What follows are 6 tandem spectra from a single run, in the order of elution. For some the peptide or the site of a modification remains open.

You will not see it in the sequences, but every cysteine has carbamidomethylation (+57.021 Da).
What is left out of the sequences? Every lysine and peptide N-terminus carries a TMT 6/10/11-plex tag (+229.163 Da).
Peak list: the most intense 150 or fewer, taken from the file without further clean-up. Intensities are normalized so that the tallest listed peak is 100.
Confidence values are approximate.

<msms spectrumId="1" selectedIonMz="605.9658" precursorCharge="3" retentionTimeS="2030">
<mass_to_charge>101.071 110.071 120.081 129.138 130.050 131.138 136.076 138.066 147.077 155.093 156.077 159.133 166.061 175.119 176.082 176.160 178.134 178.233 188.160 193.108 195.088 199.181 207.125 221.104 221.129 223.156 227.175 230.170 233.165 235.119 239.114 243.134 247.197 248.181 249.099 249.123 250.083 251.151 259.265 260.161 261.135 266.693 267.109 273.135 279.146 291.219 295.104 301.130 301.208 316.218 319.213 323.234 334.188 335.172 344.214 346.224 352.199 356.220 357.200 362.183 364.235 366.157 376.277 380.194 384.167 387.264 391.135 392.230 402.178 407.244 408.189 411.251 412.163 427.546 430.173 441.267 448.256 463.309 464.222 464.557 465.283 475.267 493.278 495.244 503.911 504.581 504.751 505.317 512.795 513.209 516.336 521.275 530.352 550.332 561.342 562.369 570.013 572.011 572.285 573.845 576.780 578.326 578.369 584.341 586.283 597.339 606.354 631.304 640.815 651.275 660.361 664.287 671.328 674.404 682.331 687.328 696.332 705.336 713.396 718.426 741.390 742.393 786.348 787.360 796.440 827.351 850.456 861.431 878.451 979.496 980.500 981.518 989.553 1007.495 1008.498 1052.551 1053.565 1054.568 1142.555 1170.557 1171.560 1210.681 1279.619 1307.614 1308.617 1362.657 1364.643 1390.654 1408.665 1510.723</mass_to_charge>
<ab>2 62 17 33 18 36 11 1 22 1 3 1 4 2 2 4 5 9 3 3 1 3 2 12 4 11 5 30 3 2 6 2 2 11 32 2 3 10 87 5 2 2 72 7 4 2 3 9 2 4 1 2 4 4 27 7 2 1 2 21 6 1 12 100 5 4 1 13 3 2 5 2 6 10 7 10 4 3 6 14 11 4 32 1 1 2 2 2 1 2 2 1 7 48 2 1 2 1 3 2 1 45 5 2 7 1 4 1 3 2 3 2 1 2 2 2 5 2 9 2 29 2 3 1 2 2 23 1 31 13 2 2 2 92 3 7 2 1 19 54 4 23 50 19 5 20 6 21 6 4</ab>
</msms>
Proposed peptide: NPHYHEYHTFIQ picked at isotope +1
Match confidence: 99%
Interpreted peaks:
  1007.495 b6
  110.071 immonium H
  1170.557 b7
  1279.619 a8
  550.332 a3
  578.326 b3
  131.138 reporter
  129.138 reporter
  878.451 b5
  230.170 cleaved tag
  741.390 b4
  344.214 b1
  850.456 a5
  147.077 y1
  1390.654 b9-H2O
  1307.614 b8
  1142.555 a7
  120.081 immonium F
  979.496 a6
  136.076 immonium Y
  441.267 b2
  713.396 a4
  430.173 int(YHE)
  1408.665 b9
  412.163 int(YHE-H2O)
  260.161 y2
  1308.617 b8+i
  384.167 int(YHT-H2O)
  316.218 a1
  1171.560 b7+i
  402.178 int(YHT)
  1008.498 b6+i
  742.393 b4+i
  243.134 y2-NH3
  827.351 int(PHYHEY)
  101.071 immonium Q
  980.500 a6+i
  664.287 int(PHYHE)
  495.244 b6-H2O^2
  576.780 b7-H2O^2

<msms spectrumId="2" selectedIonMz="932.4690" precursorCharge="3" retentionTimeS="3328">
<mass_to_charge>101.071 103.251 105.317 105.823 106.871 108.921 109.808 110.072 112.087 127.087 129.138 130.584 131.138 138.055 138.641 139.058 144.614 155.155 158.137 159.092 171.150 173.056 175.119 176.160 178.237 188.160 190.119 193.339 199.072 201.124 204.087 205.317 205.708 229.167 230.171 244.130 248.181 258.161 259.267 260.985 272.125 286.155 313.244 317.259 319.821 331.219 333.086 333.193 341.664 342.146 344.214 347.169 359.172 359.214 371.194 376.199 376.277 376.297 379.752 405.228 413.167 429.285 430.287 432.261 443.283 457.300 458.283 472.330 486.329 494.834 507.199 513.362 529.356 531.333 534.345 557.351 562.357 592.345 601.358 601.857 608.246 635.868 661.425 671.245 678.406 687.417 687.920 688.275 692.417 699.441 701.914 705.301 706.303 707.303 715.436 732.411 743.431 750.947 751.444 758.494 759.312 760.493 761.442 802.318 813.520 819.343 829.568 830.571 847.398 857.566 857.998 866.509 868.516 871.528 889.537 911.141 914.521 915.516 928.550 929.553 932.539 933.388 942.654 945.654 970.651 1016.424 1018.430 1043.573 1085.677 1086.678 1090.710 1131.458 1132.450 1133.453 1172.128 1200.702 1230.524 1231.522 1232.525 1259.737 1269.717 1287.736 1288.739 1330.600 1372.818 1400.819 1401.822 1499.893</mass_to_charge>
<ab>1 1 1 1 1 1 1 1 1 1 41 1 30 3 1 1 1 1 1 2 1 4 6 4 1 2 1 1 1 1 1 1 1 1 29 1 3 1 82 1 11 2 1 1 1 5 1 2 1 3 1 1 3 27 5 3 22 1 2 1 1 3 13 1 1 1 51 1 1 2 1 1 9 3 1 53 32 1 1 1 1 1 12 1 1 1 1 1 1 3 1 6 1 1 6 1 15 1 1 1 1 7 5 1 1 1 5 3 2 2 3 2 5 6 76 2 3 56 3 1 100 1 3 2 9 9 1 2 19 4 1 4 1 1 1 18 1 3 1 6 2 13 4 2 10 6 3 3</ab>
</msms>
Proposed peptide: NKGVLN(deam)DSIVVDM(ox)NNPTCGDR picked at isotope +2
Match confidence: 80%
Interpreted peaks:
  129.138 reporter
  131.138 reporter
  230.171 cleaved tag
  1085.677 b6
  1200.702 b7
  1287.736 b8
  1372.818 a9
  970.651 b5
  1016.424 y9-CH4SO
  1400.819 b9
  1259.737 a8
  705.301 y6
  175.119 y1
  829.568 a4
  1288.739 b8+i
  1131.458 y10-CH4SO
  1086.678 b6+i
  1401.822 b9+i
  429.285 b4^2
  1231.522 y11-CH4SO+i
  1499.893 b10
  942.654 a5
  830.571 a4+i
  1269.717 b8-H2O
  379.752 b3^2
  857.566 b4
  344.214 b1
  802.318 y7-NH3
  1230.524 y11-CH4SO
  507.199 y4
  592.345 b7-NH3^2
  758.494 b3
  819.343 y7
  608.246 y5
  706.303 y6+i
  688.275 y6-NH3
  347.169 y3
  112.087 immonium R-NH3
  707.303 y6+2i
  1232.525 y11-CH4SO+2i

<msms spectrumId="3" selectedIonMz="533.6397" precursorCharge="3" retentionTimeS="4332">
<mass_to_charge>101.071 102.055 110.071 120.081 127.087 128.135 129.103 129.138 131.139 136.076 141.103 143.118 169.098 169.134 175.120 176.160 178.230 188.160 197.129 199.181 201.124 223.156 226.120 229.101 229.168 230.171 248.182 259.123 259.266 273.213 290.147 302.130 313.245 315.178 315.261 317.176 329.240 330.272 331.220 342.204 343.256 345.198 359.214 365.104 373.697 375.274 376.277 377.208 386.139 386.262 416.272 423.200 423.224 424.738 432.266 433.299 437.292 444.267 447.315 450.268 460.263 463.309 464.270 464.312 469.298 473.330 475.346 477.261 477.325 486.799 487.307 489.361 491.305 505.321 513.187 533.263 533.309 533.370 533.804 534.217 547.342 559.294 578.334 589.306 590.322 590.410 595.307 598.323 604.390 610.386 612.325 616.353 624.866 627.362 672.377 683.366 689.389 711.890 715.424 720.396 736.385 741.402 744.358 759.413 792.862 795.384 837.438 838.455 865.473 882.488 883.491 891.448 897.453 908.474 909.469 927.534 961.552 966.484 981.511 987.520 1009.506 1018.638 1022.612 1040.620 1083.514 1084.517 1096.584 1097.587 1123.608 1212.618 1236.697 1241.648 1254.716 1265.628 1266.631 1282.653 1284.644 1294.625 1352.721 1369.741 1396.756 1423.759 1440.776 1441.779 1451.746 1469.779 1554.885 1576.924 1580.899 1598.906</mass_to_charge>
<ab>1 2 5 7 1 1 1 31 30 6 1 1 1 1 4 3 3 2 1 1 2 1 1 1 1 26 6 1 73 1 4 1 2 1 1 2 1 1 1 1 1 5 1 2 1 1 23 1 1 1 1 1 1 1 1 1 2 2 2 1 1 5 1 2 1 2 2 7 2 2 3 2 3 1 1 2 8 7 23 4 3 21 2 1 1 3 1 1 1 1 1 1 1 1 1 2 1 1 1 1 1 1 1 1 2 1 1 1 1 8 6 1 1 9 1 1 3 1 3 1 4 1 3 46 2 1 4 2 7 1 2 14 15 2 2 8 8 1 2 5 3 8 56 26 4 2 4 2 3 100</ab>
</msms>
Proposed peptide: DVDLSVELTK with a sodium ion in place of a proton (+21.982 Da); the site is not settled
Match confidence: 90%
Interpreted peaks:
  1598.906 prec
  1040.620 y7
  129.138 reporter
  131.139 reporter
  230.171 cleaved tag
  376.277 y1
  559.294 b3
  1254.716 y9
  345.198 b1
  1009.506 b7
  590.410 y3
  1022.612 y7-H2O
  981.511 a7
  444.267 b2
  1236.697 y9-H2O
  477.325 y2
  464.270 y6^2
  927.534 y6
  128.135 reporter
  759.413 b5
  416.272 a2
  672.377 b4
  741.402 b5-H2O

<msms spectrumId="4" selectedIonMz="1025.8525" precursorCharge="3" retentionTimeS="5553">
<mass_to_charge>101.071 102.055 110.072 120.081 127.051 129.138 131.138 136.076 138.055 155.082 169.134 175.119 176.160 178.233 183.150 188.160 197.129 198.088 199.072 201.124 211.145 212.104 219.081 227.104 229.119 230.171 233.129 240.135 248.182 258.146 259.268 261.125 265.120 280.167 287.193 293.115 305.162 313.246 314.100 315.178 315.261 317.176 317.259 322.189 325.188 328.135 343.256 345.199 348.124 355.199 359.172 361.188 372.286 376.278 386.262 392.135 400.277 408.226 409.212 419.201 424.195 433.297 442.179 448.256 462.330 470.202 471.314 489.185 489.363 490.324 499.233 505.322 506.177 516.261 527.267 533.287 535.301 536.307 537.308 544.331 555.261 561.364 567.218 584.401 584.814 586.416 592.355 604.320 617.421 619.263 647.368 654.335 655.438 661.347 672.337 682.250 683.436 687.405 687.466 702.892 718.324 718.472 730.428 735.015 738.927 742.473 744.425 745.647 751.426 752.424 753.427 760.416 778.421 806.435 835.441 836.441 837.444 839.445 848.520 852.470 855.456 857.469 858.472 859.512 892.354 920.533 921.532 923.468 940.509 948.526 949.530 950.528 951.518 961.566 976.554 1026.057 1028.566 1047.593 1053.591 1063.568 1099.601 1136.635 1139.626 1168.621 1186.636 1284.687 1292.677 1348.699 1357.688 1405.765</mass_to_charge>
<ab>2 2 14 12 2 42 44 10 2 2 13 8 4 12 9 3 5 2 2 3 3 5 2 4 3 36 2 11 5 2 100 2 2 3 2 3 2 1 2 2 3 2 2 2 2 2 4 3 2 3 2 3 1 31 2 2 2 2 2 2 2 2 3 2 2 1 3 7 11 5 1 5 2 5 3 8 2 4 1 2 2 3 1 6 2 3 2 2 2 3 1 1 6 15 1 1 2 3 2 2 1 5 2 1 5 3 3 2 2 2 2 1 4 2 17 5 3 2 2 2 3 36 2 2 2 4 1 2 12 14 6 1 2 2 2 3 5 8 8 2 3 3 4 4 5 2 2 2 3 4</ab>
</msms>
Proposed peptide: LFAGCGIVEDSEPISEYEETQIK picked at isotope +3
Match confidence: 99%
Interpreted peaks:
  131.138 reporter
  129.138 reporter
  230.171 cleaved tag
  376.278 y1
  835.441 b6
  948.526 b7
  120.081 immonium F
  489.363 y2
  136.076 immonium Y
  1047.593 b8
  949.530 b7+i
  718.472 y4
  836.441 b6+i
  490.324 b2
  920.533 a7
  343.256 b1
  1139.626 y7
  778.421 b5
  561.364 b3
  315.261 a1
  837.444 b6+2i
  102.055 immonium E
  976.554 y6
  617.421 y3
  101.071 immonium Q
  462.330 a2
  950.528 b7+2i
  760.416 b5-H2O
  921.532 a7+i

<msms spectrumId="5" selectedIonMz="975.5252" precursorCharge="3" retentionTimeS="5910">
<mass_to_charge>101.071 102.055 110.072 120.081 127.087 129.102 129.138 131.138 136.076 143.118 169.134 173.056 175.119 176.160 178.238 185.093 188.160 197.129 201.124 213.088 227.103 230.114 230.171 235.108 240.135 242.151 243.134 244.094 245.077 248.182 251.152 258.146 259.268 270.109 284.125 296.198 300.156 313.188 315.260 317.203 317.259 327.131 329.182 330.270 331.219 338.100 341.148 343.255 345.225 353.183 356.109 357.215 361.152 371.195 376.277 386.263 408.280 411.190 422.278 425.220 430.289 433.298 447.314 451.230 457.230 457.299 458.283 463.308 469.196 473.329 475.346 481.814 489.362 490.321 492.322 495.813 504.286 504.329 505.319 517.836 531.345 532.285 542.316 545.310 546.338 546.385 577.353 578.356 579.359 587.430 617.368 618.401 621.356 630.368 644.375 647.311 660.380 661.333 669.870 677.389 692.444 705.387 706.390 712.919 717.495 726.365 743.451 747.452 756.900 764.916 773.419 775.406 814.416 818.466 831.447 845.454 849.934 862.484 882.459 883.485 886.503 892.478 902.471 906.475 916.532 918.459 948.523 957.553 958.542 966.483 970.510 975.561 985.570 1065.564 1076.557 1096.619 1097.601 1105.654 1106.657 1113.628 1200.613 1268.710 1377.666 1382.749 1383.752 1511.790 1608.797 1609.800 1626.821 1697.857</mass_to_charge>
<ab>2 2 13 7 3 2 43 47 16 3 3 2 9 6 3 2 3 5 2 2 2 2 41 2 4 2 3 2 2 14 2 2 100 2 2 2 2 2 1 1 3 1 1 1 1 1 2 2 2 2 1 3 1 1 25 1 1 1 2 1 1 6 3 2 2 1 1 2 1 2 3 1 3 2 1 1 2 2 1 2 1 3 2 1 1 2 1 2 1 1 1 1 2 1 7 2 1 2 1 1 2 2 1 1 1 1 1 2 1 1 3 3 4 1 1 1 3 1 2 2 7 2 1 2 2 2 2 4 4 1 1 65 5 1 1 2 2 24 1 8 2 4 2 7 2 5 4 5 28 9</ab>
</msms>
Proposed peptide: KQQFDYNEDAIQVLEGLEAVR picked at isotope +1
Match confidence: 99%
Interpreted peaks:
  131.138 reporter
  129.138 reporter
  230.171 cleaved tag
  1626.821 b9
  1105.654 b5
  136.076 immonium Y
  1697.857 b10
  175.119 y1
  1113.628 y10
  120.081 immonium F
  644.375 y6
  886.503 y8
  1382.749 b7
  985.570 y9
  1609.800 b9-NH3
  1511.790 b8
  1268.710 b6
  1608.797 b9-H2O
  773.419 y7
  102.055 immonium E
  422.278 b3^2
  300.156 int(DAI)
  345.225 y3
  313.188 int(AIQ)
  1383.752 b7+i
  101.071 immonium Q
  587.430 b1
  495.813 b4^2
  371.195 int(GLEA)
  1106.657 b5+i

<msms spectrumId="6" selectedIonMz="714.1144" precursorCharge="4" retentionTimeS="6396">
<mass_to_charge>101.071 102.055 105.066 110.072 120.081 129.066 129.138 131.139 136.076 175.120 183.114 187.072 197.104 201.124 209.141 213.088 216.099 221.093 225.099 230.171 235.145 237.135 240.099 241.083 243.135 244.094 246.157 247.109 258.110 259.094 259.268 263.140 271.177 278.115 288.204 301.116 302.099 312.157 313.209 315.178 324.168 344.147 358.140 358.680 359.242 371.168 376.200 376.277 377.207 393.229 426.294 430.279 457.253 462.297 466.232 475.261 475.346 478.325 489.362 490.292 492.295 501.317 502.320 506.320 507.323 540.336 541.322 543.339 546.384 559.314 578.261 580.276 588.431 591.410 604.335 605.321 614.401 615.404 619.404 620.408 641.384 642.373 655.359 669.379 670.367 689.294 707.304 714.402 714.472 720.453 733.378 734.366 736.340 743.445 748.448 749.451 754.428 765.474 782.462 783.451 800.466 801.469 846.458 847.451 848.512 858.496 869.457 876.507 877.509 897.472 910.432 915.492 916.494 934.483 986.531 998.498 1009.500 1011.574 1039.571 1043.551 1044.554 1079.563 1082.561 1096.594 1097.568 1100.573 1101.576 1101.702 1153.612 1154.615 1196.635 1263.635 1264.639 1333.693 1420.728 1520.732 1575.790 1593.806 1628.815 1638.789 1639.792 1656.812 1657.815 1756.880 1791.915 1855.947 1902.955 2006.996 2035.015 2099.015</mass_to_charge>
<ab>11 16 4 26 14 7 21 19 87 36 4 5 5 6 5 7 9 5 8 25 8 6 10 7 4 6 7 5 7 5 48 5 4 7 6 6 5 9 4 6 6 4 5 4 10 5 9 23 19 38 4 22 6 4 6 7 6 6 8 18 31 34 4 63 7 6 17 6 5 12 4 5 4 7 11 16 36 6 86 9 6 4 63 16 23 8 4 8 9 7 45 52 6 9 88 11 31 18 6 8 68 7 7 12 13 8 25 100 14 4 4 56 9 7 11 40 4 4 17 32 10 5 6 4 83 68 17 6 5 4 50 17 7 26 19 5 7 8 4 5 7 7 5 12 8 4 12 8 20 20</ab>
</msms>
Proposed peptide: M(ox)LNELSQEELSHVVEDVYVFAR picked at isotope +1
Match confidence: 85%
Alternatives: M(ox)LN(deam)ELSQEELSHVVEDVYVFAR, probability 10%
Either deamidation, or the instrument picked a heavier isotope.
Interpreted peaks (top candidate):
  136.076 immonium Y
  1097.568 y9
  655.359 y5
  915.492 b6-H2O
  1196.635 y10
  733.378 b4
  998.498 y8
  393.229 y3
  175.120 y1
  1043.551 b7-H2O
  492.295 y4
  754.428 y6
  1333.693 y11
  110.072 immonium H
  869.457 y7
  230.171 cleaved tag
  129.138 reporter
  2035.015 b16-CH4SO
  2099.015 b16
  1420.728 y12
  131.139 reporter
  377.207 b1
  490.292 b2
  669.379 b4-CH4SO
  102.055 immonium E
  120.081 immonium F
  604.335 b3
  101.071 immonium Q
  240.099 int(QE-H2O)
  1044.554 b7-H2O+i
  916.494 b6-H2O+i
  216.099 int(SQ)
  376.200 y3-NH3
  225.099 int(SH)
  2006.996 y17
  235.145 int(VY-CO)
  258.110 int(QE)
  846.458 b5
  246.157 y2
  1656.812 b12
  1639.792 b12-NH3
  241.083 int(EE-H2O)
  237.135 int(HV)
  324.168 int(SHV)
  540.336 b3-CH4SO
  244.094 int(NE)
  782.462 b5-CH4SO
  201.124 int(LS)
  209.141 int(HV-CO)
  263.140 int(VY)
  1079.563 y9-H2O
  197.104 int(SH-CO)
  259.094 int(EE)
  1657.815 b12+i
  243.135 int(EL)
  344.147 int(VED)
  183.114 int(LS-H2O)
  426.294 b2-CH4SO
  1628.815 a12
  462.297 a2

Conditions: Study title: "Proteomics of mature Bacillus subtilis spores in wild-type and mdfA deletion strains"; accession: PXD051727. Species: Bacillus subtilis PY79. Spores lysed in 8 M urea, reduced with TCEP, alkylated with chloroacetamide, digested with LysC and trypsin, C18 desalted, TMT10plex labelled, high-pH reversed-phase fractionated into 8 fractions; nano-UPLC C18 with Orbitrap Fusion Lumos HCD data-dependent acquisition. Conditions of this sample: strain: PY79; material: mature spores; extract: high pH reversed-phase peptide fraction; fraction: 3. The proteins underwent trypsin digestion.